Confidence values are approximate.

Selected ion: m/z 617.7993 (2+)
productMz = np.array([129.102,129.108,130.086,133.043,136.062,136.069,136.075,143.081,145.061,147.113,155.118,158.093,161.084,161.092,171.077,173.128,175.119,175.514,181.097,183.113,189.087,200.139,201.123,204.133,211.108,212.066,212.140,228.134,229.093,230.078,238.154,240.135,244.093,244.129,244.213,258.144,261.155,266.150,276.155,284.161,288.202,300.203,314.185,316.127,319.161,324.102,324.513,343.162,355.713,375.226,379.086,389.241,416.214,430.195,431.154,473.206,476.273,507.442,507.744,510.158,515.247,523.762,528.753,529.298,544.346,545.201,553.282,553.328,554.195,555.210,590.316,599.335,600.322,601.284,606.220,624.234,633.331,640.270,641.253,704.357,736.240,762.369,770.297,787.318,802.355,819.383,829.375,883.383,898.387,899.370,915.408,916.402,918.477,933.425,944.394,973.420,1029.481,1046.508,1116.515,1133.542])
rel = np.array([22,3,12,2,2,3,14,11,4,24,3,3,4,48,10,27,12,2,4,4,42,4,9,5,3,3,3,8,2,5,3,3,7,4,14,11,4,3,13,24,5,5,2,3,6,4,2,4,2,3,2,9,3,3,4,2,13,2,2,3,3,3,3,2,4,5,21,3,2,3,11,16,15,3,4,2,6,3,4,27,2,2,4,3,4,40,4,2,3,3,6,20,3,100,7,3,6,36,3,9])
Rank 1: TSLNDNNSLEK (very high, 99%)
Modifications: none
Elemental formula: C49H83N15O22
Precursor mass error: +0.3 ppm
Explained intensity: 66%
Source protein: DH domain-containing protein (EHI_158230, C4M2E2)
Location: 365-375
Taxon: Entamoeba histolytica
Residues the ladder does not order: none
Peak assignments: 933.43 y8; 161.09 a2; 189.09 b2; 819.38 y7; 1046.51 y9; 173.13 int(SL-CO); 704.36 y6; 147.11 y1; 284.16 b3-H2O; 129.10 y1-H2O; 916.40 y8-NH3; 276.16 y2; 476.27 y4; 130.09 y1-NH3; 258.14 y2-H2O; 590.32 y5; 171.08 b2-H2O; 201.12 int(SL); 389.24 y3; 1133.54 y10; 228.13 int(LN); 1029.48 y9-NH3; 915.41 y8-H2O; 230.08 int(ND); 183.11 int(SL-H2O); 343.16 int(LND); 802.36 y7-NH3; 200.14 int(LN-CO); 431.15 int(DNNS); 316.13 int(NNS); 515.25 y9-NH3²⁺; 430.20 int(SLND); 523.76 y9²⁺; 1116.52 y10-NH3; 416.21 b4; 229.09 int(NN)

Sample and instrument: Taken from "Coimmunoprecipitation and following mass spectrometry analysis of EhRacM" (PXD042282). The analysed material came from Entamoeba histolytica HM-1:IMSS. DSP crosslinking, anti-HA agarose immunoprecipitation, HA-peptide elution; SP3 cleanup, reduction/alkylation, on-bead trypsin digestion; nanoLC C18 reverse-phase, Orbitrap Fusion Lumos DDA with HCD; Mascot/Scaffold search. Sample conditions: strain: HM-1:IMSS; material: trophozoites; genotype: HA-EhRacM overexpression; treatment: DSP crosslinking; medium: BIS medium; extract: anti-HA co-immunoprecipitation eluate. Protein digestion was performed with trypsin. Acquired on Orbitrap Fusion Lumos.